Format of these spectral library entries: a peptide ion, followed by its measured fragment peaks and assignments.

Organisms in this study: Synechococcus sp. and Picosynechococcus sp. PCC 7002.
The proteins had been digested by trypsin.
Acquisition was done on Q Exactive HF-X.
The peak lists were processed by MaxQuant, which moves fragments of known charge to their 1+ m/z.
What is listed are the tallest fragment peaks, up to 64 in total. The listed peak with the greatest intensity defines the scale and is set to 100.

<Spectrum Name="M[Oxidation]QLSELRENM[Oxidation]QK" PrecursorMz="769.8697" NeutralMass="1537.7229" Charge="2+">
<MZ>209.867 212.103 234.145 251.151 257.160 258.145 259.075 275.172 276.102 280.128 325.186 331.197 366.177 389.186 421.229 422.209 473.266 510.188 535.267 536.248 597.324 604.309 632.316 654.329 662.361 696.861 703.349 705.316 737.379 751.378 752.339 757.399 760.377 760.868 761.854 821.389 870.478 934.472 999.511 1003.485 1063.515 1069.521 1086.555 1087.544 1117.526 1133.524 1150.551 1199.631 1200.580 1200.593 1246.602 1263.621 1287.621 1328.615 1363.622 1389.680 1393.698 1410.732 1439.686 1447.706 1456.713 1474.730 1537.730</MZ>
<intensity>2 6 1 1 2 4 3 2 10 1 2 1 2 7 1 1 2 1 2 1 2 1 1 2 5 1 3 7 1 2 4 1 2 3 1 1 1 2 1 1 1 2 5 1 3 3 9 4 1 3 3 8 1 2 1 2 3 17 3 4 6 43 100</intensity>
<label>"" "b2-CH4SO" "" "" "y2-H2O" "y2-NH3" "b2-NH3" "y2" "b2" "" "b3-CH4SO" "" "" "b3" "" "y3" "" "" "" "y4" "" "" "y10++" "" "" "" "" "" "" "" "" "" "" "precursor-H2O++" "" "y6" "y7-CH4SO" "y7" "" "b8" "y8" "" "y9-CH4SO" "" "b9" "y9-NH3" "y9" "y10-CH4SO" "" "" "y10-NH3" "y10" "" "b11-CH4SO" "" "" "" "" "" "" "" "" ""</label>
</Spectrum>
Chance of being right: 99%

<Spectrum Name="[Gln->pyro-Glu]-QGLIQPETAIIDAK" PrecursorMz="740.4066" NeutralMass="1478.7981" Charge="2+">
<MZ>209.713 217.082 218.150 242.150 254.150 299.062 333.175 367.234 395.229 399.189 446.261 475.264 484.278 512.275 548.866 559.347 574.336 625.354 630.385 731.430 811.415 957.522 1068.552 1085.552</MZ>
<intensity>16 5 13 14 7 9 11 50 20 10 15 5 10 17 4 6 7 4 7 6 6 100 12 6</intensity>
<label>"" "" "y2" "int. IQ" "a3" "" "y3" "a4" "b4" "int. PETA" "y4" "" "" "int. PETAI" "" "y5" "" "int. PETAII" "y6" "y7" "" "y9" "y10-NH3" ""</label>
</Spectrum>
Chance of being right: 99%

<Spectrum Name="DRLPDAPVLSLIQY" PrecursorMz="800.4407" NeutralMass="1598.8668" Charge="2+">
<MZ>200.139 201.123 211.144 212.102 215.138 217.118 227.103 227.176 229.118 239.176 242.150 247.108 284.196 292.128 293.111 302.097 310.140 331.161 340.186 344.144 379.233 423.224 432.733 461.168 597.299 642.288 668.333 674.291 734.392 765.389 812.873 836.461 843.878 864.459 904.910 933.476 949.539 977.535 1046.563 1064.573 1065.563 1076.460 1076.982 1097.581 1108.480 1111.995 1149.663 1150.651 1177.658 1239.545 1262.746 1290.742 1622.751 1687.735 1707.742 1747.814 1809.801 1872.818 1923.845 1987.832 2034.880 2052.872 2098.875 2116.878</MZ>
<intensity>5 34 7 7 6 36 7 6 24 11 25 19 11 64 48 6 24 7 9 6 7 8 8 7 29 7 30 6 6 25 8 11 25 39 29 6 11 36 100 44 11 5 6 5 12 8 27 10 85 5 63 56 65 22 11 8 27 38 43 23 10 30 12 21</intensity>
<label>"" "" "" "" "" "" "" "" "" "" "" "" "" "y2-H2O" "y2-NH3" "" "y2" "" "" "" "" "y3" "b8++" "" "b5" "" "b6" "" "" "b7" "" "a8" "" "b8" "" "" "" "b9" "b10-H2O" "b10" "" "" "" "" "" "" "a11" "" "b11" "" "a12" "b12" "" "" "" "" "" "" "" "" "" "" "" ""</label>
</Spectrum>
Chance of being right: 99%

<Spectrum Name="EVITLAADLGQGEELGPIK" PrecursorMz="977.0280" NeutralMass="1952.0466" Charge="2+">
<MZ>201.123 204.080 211.144 214.118 215.048 215.140 219.115 229.118 232.075 238.118 247.110 273.155 326.170 342.201 357.251 397.247 407.227 414.271 425.237 430.214 443.249 477.236 496.273 514.289 520.312 527.354 538.321 565.295 609.360 656.403 687.307 703.303 786.377 794.308 808.382 814.398 842.471 913.461 933.394 949.406 970.520 1027.541 1028.531 1062.449 1078.445 1119.606 1140.628 1175.540 1176.529 1191.523 1255.639 1274.607 1289.714 1290.643 1326.679 1360.752 1389.615 1397.729 1405.616 1422.741 1488.757 1510.806 1511.789 1611.844</MZ>
<intensity>20 8 10 16 14 21 12 37 19 22 11 17 98 13 11 11 20 44 86 8 17 8 11 14 10 16 30 13 9 10 100 56 11 12 13 9 25 13 9 14 9 56 17 22 16 11 37 29 10 26 47 11 15 13 60 12 21 85 8 17 10 8 10 21</intensity>
<label>"a2" "" "int. PI" "" "" "int. IT" "" "b2" "" "" "" "" "" "b3" "y3" "y4-NH3" "" "y4" "b4-H2O" "" "b4" "" "" "" "" "y5" "b5-H2O" "" "b6-H2O" "y6" "" "" "" "" "" "" "y8" "" "" "" "y9" "y10" "" "" "" "" "y11" "" "" "" "y12" "" "" "" "y13" "" "" "y14" "" "" "" "y15" "" "y16"</label>
</Spectrum>
Chance of being right: 99%